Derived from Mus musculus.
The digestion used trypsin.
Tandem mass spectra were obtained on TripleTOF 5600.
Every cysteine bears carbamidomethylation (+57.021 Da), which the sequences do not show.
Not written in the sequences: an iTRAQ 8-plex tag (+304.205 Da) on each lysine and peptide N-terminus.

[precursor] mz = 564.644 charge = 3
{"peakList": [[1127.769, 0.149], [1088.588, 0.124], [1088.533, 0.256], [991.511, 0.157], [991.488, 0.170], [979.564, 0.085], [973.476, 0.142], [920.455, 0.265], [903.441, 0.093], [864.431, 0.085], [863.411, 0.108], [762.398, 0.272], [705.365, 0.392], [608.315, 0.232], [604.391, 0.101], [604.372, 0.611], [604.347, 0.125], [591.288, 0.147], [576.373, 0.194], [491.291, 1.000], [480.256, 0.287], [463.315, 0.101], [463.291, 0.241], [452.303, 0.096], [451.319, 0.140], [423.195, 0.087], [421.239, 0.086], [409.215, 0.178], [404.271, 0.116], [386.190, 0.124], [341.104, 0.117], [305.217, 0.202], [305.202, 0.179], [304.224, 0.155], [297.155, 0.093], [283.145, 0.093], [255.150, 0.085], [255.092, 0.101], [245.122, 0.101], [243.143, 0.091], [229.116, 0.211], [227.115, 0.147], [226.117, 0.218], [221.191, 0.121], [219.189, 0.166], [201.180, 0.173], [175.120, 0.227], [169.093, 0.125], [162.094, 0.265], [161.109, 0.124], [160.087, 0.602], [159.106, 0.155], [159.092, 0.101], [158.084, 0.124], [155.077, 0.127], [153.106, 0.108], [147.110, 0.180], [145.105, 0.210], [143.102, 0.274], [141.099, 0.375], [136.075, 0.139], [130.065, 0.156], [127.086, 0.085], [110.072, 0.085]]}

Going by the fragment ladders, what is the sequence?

Precursor m/z 564.644 at 3+ works out to 1690.910 Da neutral mass.

y-ion series, C-terminus onward, starting at 19.018 (water plus a proton):
y1 175.120: +156.102 = R
y3 409.215: +234.095 = a mass that would fit A + Y, or F + S, or H + P
y4 480.256: +71.041 = A
y5 608.315: +128.059 = Q
y6 705.365: +97.050 = P
y7 762.398: +57.033 = G
y9 920.455: +158.057 = a mass that would fit A + S, or G + T
y10 991.488: +71.033 = A
y11 1088.533: +97.045 = P
Delta (MH+ - last y): 603.38 = a mass that would fit L/I + W, after taking off the terminal +304.21

b series read N-terminus first; origin at a proton (1.007):
b1 491.291: +490.284 = W with the terminal +304.21
b2 604.372: +113.081 = L/I

That gives WLPA[158.057 Da]GPQA[234.095 Da]R; these steps do not settle the rest. I and L are not distinguished.

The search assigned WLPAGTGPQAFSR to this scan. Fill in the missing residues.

Gap 158.057 -> GT (158.069)
Gap 234.095 -> FS (234.100)
Its calculated mass is 1690.910 Da, and the precursor gives 1690.910.

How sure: high, 99%
Ions assigned: 159.092: immonium W; 175.120: y1; 226.117: int. PQ; 245.122: y2-NH3; 297.155: int. PQA; 409.215: y3; 463.291: a1; 480.256: y4; 491.291: b1; 576.373: a2; 591.288: y5-NH3; 604.372: b2; 608.315: y5; 705.365: y6; 762.398: y7; 903.441: y9-NH3; 920.455: y9; 973.476: y10-H2O; 991.488: y10; 1088.533: y11